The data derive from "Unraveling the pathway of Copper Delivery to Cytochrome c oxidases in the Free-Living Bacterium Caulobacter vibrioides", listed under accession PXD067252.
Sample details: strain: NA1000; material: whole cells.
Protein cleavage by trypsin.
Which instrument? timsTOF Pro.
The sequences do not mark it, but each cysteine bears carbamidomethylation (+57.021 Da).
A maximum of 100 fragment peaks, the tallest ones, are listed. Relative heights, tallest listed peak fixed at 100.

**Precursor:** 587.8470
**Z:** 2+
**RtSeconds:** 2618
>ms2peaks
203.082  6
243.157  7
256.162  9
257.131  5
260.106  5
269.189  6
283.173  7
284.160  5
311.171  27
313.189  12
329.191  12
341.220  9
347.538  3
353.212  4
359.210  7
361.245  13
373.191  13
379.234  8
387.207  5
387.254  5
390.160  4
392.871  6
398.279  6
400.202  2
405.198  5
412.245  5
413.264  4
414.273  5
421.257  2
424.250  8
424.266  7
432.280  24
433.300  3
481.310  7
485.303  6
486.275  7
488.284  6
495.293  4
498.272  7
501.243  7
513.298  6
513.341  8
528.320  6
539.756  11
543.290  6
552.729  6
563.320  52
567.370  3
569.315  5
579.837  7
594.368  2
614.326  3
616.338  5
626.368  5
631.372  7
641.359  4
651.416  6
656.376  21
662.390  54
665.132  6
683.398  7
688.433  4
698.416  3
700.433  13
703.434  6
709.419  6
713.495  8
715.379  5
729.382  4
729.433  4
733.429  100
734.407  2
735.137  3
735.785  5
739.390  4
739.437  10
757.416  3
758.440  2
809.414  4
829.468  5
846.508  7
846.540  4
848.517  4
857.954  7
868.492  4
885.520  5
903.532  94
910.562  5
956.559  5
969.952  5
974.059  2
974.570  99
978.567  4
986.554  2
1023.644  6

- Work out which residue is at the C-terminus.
  Lysine [K].

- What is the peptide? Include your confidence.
  SLAGLAVMALTK
Est. probability: 99%
Next best: none close

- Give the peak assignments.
  311.171 is b4-H2O; 313.189 is int AGLA; 341.220 is int GLAV; 361.245 is y3; 373.191 is int AVMA; 414.273 is y4-H2O; 424.250 is b5-H2O; 432.280 is y4; 495.293 is b6-H2O; 513.298 is b6; 563.320 is y5; 594.368 is b7-H2O; 662.390 is y6; 733.429 is y7; 846.508 is y8; 885.520 is y9-H2O; 903.532 is y9; 956.559 is y10-H2O; 974.570 is y10